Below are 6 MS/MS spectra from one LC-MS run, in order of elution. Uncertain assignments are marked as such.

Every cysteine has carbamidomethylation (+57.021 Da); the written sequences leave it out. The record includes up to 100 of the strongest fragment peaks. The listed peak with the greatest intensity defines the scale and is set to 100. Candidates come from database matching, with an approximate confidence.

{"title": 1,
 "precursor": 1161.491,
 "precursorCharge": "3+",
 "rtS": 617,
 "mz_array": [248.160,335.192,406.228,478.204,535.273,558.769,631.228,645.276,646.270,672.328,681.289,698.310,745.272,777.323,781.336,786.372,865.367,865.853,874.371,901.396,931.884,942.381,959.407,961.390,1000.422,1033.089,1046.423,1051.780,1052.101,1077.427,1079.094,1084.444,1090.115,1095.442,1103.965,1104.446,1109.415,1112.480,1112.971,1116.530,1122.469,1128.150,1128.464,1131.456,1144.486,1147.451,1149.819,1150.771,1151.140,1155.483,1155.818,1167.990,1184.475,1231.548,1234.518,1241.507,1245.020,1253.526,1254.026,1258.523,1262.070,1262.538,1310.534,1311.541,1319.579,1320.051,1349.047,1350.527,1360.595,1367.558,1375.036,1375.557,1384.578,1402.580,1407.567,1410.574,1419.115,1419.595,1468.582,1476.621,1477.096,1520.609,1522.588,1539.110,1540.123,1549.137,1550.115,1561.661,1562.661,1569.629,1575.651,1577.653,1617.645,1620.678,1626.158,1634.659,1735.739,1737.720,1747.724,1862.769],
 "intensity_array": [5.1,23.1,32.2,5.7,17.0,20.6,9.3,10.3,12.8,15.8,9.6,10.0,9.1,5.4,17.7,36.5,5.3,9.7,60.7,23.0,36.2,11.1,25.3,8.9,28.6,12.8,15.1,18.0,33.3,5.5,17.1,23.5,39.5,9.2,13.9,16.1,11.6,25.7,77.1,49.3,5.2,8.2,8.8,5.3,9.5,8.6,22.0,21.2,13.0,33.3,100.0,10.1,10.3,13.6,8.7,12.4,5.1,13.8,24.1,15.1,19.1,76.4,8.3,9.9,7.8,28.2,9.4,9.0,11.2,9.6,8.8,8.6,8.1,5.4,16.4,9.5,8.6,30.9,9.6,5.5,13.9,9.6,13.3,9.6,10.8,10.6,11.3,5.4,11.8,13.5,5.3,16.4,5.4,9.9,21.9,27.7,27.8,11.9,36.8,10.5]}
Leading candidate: TLNGGSDAQDGNQPQHN[+0.9840]GESNEDSKDNHEASTK
Estimated probability: 0.99
Elemental formula: C135H208N46O63; Monoisotopic mass: 3481.4486 Da; Backbone bonds with an ion: 23 of 32; Source protein: PC4 and SFRS1-interacting protein (PSIP1, O75475); Protein positions: 477-509; Taxon: Homo sapiens; Order not fixed by the main ion series: T1-L2, A8-Q9, G11-Q13, P14-Q15, G18-E19, S20-N21, S24-K25, T32-K33
Peak assignments:
1155.818  p-NH3+++
1112.971  y20++
1262.538  y23++
874.371  y16++
1116.530  y10
1090.115  y31+++
1747.724  y16
786.372  y7
931.884  y17++
1052.101  y30+++
1155.483  p-H2O+++
406.228  y4
1419.595  y26++
1000.422  y18++
1320.051  y24++
1735.739  b17
1634.659  y31++
1112.480  b12-H2O
959.407  b10
1254.026  y23-NH3++
335.192  y3
901.396  y8
1626.158  y31-NH3++
558.769  y10++
781.336  y14++
535.273  y5
1577.653  y30++
1104.446  y20-NH3++
672.328  y6
1258.523  b13
1103.965  y20-H2O++
1477.096  y27++
1253.526  y23-H2O++
1231.548  y11
1241.507  b13-NH3
1360.595  y12
942.381  b10-NH3
1540.123  y29-H2O++
1549.137  y29++
1862.769  y17
645.276  b7
1167.990  y21-H2O++
698.310  b8-H2O
1311.541  y24-NH3++
1620.678  b16
865.853  y16-NH3++
1520.609  y28++
1539.110  b29++
1468.582  y27-NH3++
1410.574  y26-H2O++
1349.047  b26++
961.390  b19++
1375.557  y25-NH3++
478.204  internal PQHN[+0.9840]
1561.661  y14
865.367  y16-H2O++
248.160  y2

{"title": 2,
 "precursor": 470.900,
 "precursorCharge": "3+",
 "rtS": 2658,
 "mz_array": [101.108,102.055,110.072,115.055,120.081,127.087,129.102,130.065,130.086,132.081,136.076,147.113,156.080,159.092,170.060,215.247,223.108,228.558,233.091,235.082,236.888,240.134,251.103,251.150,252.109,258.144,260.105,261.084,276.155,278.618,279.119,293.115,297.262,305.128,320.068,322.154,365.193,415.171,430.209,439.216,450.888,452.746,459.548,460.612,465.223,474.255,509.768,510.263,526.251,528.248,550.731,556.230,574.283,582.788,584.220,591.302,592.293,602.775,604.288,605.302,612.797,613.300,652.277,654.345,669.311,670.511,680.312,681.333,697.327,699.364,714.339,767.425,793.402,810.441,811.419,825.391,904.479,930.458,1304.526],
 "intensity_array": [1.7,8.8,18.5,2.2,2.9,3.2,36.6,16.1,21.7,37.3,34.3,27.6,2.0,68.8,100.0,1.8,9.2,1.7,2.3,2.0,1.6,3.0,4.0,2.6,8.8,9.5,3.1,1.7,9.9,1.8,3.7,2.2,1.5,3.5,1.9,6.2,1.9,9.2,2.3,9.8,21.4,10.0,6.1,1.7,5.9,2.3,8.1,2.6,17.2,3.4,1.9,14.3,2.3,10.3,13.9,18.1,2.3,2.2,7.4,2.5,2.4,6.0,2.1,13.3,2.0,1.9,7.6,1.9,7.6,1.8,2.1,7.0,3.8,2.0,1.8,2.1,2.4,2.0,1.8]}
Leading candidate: [+43.0058]-WYNHIKSYEK
Estimated probability: 0.99
Elemental formula: C66H91N17O18; Monoisotopic mass: 1409.6728 Da; Backbone bonds with an ion: 9 of 9; Source protein: Elongation factor 1-beta (EEF1B2, P24534); Protein positions: 55-64; Taxon: Homo sapiens; Order not fixed by the main ion series: none
Peak assignments:
159.092  imm(W)
129.102  y1-H2O
136.076  imm(Y)
147.113  y1
130.086  y1-NH3
110.072  imm(H)
591.302  y9++
526.251  y4
654.345  y5
582.788  y9-NH3++
452.746  y7++
276.155  y2
439.216  y3
258.144  y2-H2O
223.108  internal SY-CO
415.171  internal YNH
252.109  internal NH
102.055  imm(E)
509.768  y8++
767.425  y6
465.223  p-NH3+++
251.103  internal SY
251.150  internal HI
904.479  y7
233.091  internal SY-H2O
293.115  internal YE
365.193  internal NHI
101.108  imm(K)

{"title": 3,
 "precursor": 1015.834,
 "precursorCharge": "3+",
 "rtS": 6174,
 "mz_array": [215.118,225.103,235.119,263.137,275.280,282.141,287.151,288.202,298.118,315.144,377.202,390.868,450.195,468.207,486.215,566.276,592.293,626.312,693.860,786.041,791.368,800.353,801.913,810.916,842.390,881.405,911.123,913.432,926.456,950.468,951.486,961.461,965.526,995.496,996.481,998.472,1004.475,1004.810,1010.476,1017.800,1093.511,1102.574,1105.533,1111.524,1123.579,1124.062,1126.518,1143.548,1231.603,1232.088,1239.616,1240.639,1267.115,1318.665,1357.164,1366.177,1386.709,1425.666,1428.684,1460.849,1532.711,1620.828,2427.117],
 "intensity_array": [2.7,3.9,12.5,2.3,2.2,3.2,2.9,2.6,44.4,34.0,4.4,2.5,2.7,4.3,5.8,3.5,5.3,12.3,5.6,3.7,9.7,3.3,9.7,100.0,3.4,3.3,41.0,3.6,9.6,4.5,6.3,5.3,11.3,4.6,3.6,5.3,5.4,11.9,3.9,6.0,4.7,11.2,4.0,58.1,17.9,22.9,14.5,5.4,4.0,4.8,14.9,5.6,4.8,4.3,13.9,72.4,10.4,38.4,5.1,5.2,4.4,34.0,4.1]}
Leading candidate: WQPTASEPVKDADPHFHHFLLSQTEK
Estimated probability: 0.99
Elemental formula: C139H201N37O41; Monoisotopic mass: 3044.4781 Da; Backbone bonds with an ion: 13 of 25; Source protein: Cytokine-like nuclear factor N-PAC (GLYR1, Q49A26); Protein positions: 202-227; Taxon: Homo sapiens; Order not fixed by the main ion series: W1-Q2, P3-T4, S6-E7, P8-V9, A12-D13, P14-H15, F16-H17, F19-L21, S22-Q23, T24-K26
Peak assignments:
810.916  y13++
1366.177  y24++
298.118  b2-NH3
911.123  y24+++
1425.666  b13
315.144  b2
1620.828  y13
1123.579  y19++
1239.616  b11
1357.164  y24-H2O++
235.119  internal PH
626.312  internal PVKDAD
965.526  y8
1102.574  y9
1386.709  y11
801.913  y13-H2O++
486.215  internal PTASE
693.860  y11++
592.293  y5
961.461  y16++
1267.115  y22++
377.202  y3
1231.603  y21++
996.481  b9
566.276  b5-H2O
800.353  b7
287.151  a2

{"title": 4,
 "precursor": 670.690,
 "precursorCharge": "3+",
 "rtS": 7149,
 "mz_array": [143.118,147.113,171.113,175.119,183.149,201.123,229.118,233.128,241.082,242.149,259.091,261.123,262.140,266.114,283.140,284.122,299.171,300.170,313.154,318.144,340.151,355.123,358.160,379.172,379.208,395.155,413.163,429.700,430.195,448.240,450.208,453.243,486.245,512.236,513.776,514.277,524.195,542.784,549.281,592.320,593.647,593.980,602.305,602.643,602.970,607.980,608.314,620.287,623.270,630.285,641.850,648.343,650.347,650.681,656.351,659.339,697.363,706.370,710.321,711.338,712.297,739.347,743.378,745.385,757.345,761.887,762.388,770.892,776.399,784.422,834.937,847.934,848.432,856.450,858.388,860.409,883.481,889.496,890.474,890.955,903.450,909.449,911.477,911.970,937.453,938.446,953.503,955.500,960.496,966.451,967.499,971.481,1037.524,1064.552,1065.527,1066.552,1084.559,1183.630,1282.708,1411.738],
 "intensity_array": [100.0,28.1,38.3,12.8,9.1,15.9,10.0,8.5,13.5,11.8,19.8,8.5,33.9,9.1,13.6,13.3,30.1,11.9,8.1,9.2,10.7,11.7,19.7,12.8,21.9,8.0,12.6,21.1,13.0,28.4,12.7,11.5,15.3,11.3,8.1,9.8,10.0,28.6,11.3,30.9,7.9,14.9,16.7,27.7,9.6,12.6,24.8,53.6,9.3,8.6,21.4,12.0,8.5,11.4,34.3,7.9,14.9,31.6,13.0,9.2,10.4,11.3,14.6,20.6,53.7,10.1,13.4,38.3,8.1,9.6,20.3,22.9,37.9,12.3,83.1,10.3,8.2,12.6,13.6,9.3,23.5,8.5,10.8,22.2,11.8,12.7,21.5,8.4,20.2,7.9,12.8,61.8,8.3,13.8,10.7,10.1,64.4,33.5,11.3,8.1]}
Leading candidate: GLQK[+43.0058]EEVVLLTHGDSVDK
Estimated probability: 0.90
Alternatives: [+43.0058]-GLQKEEVVLLTHGDSVDK (0.10)
Positional isomers that this scan does not fully resolve.
Elemental formula: C86H144N24O31; Monoisotopic mass: 2009.0429 Da; Backbone bonds with an ion: 14 of 17; Source protein: GMP synthase [glutamine-hydrolyzing] (GMPS, P49915); Protein positions: 142-159; Taxon: Homo sapiens; Order not fixed by the main ion series: G1-L2, G13-D14, S15-V16
Peak assignments, taking the likeliest candidate:
143.118  a2
858.388  y8
1084.559  y10
971.481  y9
757.345  y7
620.287  y6
171.113  b2
770.892  y14++
848.432  y15-NH3++ isotope
262.140  y2
1183.630  y11
706.370  y13++
592.320  y11++
299.171  b3
542.784  y10++
448.240  y4
147.113  y1
847.934  y15-NH3++
911.970  y16-NH3++
641.850  y12++
429.700  y8++
259.091  internal EE
358.160  internal EEV
201.123  internal EV-CO
486.245  y9++
697.363  y13-H2O++
241.082  internal EE-H2O
762.388  y14-NH3++
430.195  internal K[+43.0058]EE
379.172  y7++
856.450  y15++
242.149  internal LQ
453.243  b4-NH3
1282.708  y12
911.477  y16-H2O++
340.151  internal EEV-H2O
761.887  y14-H2O++
1066.552  y10-H2O
229.118  internal EV
711.338  b6-NH3
1411.738  y13

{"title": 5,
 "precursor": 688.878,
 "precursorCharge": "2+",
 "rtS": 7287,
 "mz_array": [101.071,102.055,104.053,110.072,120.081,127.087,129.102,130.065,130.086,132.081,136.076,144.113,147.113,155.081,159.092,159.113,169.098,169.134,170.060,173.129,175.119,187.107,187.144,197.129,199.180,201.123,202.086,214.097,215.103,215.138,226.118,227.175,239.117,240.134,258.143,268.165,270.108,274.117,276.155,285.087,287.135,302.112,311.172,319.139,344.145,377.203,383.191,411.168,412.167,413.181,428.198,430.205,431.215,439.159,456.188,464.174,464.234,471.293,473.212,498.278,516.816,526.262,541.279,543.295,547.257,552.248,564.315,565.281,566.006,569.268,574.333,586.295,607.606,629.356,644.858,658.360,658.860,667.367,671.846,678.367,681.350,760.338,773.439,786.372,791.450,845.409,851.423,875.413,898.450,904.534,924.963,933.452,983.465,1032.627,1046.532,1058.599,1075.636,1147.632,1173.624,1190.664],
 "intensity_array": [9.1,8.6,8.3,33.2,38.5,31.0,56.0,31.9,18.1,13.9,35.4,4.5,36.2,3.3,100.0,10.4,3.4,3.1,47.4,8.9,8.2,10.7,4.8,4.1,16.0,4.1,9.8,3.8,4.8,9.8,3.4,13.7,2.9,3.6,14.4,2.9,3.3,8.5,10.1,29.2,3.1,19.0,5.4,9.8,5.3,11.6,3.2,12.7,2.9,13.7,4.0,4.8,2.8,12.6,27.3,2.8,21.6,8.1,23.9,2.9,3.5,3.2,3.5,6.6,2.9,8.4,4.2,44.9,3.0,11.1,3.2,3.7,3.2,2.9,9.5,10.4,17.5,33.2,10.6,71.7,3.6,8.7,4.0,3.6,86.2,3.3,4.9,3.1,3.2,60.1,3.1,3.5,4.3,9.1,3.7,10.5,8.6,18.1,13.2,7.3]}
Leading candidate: WDK[+43.0058]LLLTSTEK
Estimated probability: 0.60
Alternatives: [+43.0058]-WDKLLLTSTEK (0.40)
Positional isomers that this scan does not fully resolve.
Source protein: tRNA methyltransferase 10 homolog C (TRMT10C, Q7L0Y3); Protein positions: 266-276; Taxon: Homo sapiens
Peak assignments, taking the likeliest candidate:
159.092  imm(W)
791.450  y7
678.367  y6
904.534  y8
129.102  y1-H2O
565.281  y5
147.113  y1
456.188  b3-NH3
473.212  b3
464.234  y4
302.112  b2
130.086  y1-NH3
199.180  internal LL-CO
258.143  y2-H2O
227.175  internal LL
1173.624  y10-NH3
377.203  y3
569.268  b4-NH3
1058.599  y9-NH3
276.155  y2
215.138  internal LT
102.055  imm(E)
1075.636  y9
274.117  a2
1190.664  y10
187.144  internal LT-CO
197.129  internal LT-H2O
773.439  y7-H2O
586.295  b4
287.135  internal DK[+43.0058]

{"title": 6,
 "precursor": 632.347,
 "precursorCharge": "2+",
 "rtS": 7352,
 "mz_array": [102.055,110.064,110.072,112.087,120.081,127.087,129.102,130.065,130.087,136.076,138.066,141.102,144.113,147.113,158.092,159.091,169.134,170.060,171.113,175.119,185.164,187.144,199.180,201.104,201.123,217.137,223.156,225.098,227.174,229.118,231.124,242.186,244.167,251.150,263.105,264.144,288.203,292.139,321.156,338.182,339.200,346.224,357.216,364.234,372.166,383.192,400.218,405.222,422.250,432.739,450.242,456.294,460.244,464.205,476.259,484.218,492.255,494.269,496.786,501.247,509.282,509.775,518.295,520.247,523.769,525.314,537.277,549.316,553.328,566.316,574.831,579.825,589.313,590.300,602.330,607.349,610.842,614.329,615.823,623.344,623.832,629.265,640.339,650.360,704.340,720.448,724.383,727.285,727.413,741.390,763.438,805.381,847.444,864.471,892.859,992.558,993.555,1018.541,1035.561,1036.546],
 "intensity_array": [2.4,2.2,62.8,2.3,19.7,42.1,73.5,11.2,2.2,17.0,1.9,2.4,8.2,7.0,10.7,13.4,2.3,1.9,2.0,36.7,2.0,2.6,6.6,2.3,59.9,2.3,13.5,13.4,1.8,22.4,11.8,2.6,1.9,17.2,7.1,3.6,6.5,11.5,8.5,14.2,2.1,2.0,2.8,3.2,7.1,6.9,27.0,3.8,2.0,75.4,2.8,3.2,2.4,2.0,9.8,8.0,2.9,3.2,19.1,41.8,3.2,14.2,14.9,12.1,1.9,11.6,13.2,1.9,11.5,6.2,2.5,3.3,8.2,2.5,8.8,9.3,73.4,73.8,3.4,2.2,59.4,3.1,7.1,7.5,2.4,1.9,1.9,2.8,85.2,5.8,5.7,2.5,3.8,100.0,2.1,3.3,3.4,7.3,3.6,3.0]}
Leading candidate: [+43.0058]-DLKHLIYYR
Estimated probability: 0.95
Elemental formula: C59H90N16O15; Monoisotopic mass: 1262.6772 Da; Backbone bonds with an ion: 8 of 8; Source protein: Pre-mRNA-processing-splicing factor 8 (PRPF8, Q6P2Q9); Protein positions: 607-615; Taxon: Homo sapiens; Order not fixed by the main ion series: none
Peak assignments:
864.471  y6
727.413  y5
432.739  y6++
614.329  y4
110.072  imm(H)
623.832  p-NH3++
501.247  y3
175.119  y1
400.218  b3
496.786  y7++
251.150  internal HL
136.076  imm(Y)
338.182  y2
223.156  internal HL-CO
537.277  b4
520.247  b4-NH3
553.328  y8++
158.092  y1-NH3
321.156  y2-NH3
484.218  y3-NH3
650.360  b5
383.192  b3-NH3
199.180  internal LI-CO
763.438  b6
847.444  y6-NH3
993.555  y7 isotope
992.558  y7
364.234  internal HLI
509.282  a4
242.186  internal LK
112.087  imm(R-NH3)
623.344  p-H2O++
227.174  internal LI

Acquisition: The sample was taken from Homo sapiens. Sample conditions: strain: LoVo. Cleavage enzyme: trypsin. Fragmentation | HCD.